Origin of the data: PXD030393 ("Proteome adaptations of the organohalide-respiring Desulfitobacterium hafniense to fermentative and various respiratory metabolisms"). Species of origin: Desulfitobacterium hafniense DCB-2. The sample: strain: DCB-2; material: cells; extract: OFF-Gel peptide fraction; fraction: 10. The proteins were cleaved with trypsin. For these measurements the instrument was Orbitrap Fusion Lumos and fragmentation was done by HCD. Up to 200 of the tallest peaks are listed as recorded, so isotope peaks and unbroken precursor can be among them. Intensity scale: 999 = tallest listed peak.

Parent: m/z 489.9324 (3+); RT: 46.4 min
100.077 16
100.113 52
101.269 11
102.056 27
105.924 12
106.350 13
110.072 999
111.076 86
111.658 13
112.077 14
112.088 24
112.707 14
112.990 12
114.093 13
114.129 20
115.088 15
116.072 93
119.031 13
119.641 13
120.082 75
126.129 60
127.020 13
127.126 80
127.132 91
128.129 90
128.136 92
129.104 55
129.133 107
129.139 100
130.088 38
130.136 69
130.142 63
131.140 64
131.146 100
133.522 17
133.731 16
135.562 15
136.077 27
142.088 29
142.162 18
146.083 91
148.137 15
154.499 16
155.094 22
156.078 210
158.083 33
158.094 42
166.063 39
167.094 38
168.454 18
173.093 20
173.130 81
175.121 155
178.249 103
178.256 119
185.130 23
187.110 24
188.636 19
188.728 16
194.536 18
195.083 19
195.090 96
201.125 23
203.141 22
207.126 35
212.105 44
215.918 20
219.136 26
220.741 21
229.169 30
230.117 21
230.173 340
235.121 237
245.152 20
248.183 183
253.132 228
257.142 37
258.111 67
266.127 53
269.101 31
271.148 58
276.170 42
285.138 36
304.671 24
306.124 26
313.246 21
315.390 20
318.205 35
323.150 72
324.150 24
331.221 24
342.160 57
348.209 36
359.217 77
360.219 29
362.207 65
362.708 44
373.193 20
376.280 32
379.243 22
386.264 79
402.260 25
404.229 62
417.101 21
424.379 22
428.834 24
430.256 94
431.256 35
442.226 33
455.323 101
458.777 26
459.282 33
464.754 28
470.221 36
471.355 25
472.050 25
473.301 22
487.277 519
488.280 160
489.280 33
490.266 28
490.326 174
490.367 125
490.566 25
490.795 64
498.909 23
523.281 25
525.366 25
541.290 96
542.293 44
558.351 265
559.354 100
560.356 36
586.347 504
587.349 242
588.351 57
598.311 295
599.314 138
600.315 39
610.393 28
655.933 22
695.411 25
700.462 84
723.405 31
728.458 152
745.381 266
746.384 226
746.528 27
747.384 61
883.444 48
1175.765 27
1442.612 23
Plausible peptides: {"[+229.1629]-EAGVHFGHQTR": "99%"}
PTMs: a TMT 6/10/11-plex tag on the N-terminus
Molecular formula: C61[13C]4H99N20[15N]O18
Calculated monoisotopic mass: 1466.7581 Da
Matched intensity: 64%
Cleavages seen: 10 of 10
From protein: Small ribosomal subunit protein uS2 (rpsB, B8FRG5)
Position in protein: 11-21
Species: Desulfitobacterium hafniense
Residues whose order the peaks leave open: none
Explained peaks: y1 175.121; y2 276.170; y3 404.229; y4 541.290; y4²⁺ 271.148; y5 598.311; y6 745.381; y6²⁺ 373.193; b1 359.217; b2 430.256; b3 487.277; b4 586.347; b5 723.405; b5²⁺ 362.207; y1-NH3 158.094; y4-H2O 523.281; a1 331.221; a2 402.260; a3 459.282; a4 558.351; a5 695.411; internal GH-CO 167.094; internal GH 195.090; internal QT-H2O 212.105; internal QT 230.117; internal HF-CO 257.142; internal HQ 266.127; internal HF 285.138; internal GHQ 323.150; internal HFG 342.160; internal FGHQ 470.221; E immonium 102.056; H immonium 110.072; R-NH3 immonium 112.088; F immonium 120.082; whole tag 230.173; reporter 126.129; reporter 127.126; reporter 127.132; reporter 128.129; reporter 128.136; reporter 129.133; reporter 129.139; reporter 130.136; reporter 130.142; reporter 131.140; reporter 131.146; H immonium M+1 111.076; internal GHQ M+1 324.150; b1 M+1 360.219; b5²⁺ M+1 362.708; b2 M+1 431.256; b3 M+1 488.280; b3 M+2 489.280; y4 M+1 542.293; a4 M+1 559.354; a4 M+2 560.356; b4 M+1 587.349; b4 M+2 588.351; y5 M+1 599.314; y5 M+2 600.315; y6 M+1 746.384; y6 M+2 747.384